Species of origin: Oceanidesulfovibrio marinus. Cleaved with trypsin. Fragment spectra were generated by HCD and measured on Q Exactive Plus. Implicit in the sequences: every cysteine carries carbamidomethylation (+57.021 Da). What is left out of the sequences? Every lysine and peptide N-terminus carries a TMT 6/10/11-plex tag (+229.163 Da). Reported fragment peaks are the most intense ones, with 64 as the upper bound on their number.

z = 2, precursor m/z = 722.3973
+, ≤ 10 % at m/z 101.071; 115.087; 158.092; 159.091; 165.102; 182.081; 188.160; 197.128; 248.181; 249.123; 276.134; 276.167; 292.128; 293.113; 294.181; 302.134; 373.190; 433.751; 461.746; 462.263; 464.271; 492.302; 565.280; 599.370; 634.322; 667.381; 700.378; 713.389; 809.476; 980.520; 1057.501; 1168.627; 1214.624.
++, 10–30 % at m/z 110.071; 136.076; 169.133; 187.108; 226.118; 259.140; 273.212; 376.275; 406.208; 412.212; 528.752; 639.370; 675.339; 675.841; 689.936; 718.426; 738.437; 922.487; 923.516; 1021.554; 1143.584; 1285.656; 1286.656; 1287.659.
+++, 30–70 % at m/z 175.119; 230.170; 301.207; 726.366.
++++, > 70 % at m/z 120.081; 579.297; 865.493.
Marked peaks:
| m/z | ion |
|---|---|
| 175.119 | y1 +R |
| 276.167 | y2 +T |
| 718.426 | y6 |
| 865.493 | y7 +F |
| 980.520 | y8 +D |
| 1143.584 | y9 +Y |
| 301.207 | b1 +A |
| 464.271 | b2 +Y |
| 579.297 | b3 +D |
| 726.366 | b4 +F |
| 922.487 | b6 +PV |
| 1021.554 | b7 +V |
| 1168.627 | b8 +F |
| 158.092 | y1-NH3 |
| 259.140 | y2-NH3 |
| 406.208 | y3-NH3 |
| 273.212 | a1 |
| 713.389 | precursor-H2O^2 |
| 169.133 | PV-CO internal |
| 197.128 | PV internal |
| 249.123 | FT internal |
| 120.081 | immonium F |
| 136.076 | immonium Y |
| 230.170 | intact tag |
Peptide call: AYDFPVVFTR
Estimated probability: 0.99
Modified residues: only the fixed ones; Theoretical neutral mass: 1442.7761 Da; Matched intensity: 59%; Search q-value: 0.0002; Neutral mass: 1442.780 Da; Stretches of unproven order: P5-V6